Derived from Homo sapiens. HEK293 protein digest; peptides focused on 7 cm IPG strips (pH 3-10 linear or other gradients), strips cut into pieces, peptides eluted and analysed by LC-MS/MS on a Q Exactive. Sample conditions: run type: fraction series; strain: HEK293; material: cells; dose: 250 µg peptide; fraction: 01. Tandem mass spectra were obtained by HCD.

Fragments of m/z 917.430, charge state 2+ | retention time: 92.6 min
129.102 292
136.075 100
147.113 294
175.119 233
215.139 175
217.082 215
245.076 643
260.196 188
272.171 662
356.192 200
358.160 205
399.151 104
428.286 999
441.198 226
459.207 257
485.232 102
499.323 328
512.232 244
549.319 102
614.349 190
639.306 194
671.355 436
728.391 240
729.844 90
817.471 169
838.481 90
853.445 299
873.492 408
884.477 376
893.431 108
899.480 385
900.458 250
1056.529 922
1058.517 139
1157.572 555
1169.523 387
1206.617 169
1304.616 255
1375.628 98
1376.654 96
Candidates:
1) DEITAM[Oxidation]TGDGVNDAPALK (99%)
Modified residues: oxidation on M6; Chemical formula: C75H124N20O31S; Monoisotopic mass: 1832.8462 Da; Share of listed intensity explained: 59%; Backbone bonds with an ion: 13 of 17; Neutral mass: 1832.845 Da
Peaks accounted for:
129.102 292 y1-H2O
136.075 100 ?
147.113 294 y1
175.119 233 ?
215.139 175 internal IT
217.082 215 a2
245.076 643 b2
260.196 188 y2
272.171 662 ?
356.192 200 ?
358.160 205 b3
399.151 104 ?
428.286 999 y4
441.198 226 b4-H2O
459.207 257 b4
485.232 102 ?
499.323 328 y5
512.232 244 b5-H2O
549.319 102 ?
614.349 190 y6
639.306 194 ?
671.355 436 ?
728.391 240 y7
729.844 90 y15-H2O^2
817.471 169 ?
838.481 90 ?
853.445 299 ?
873.492 408 ?
884.477 376 y9
893.431 108 ?
899.480 385 ?
900.458 250 ?
1056.529 922 y11
1058.517 139 ?
1157.572 555 y12
1169.523 387 ?
1206.617 169 ?
1304.616 255 y13
1375.628 98 ?
1376.654 96 ?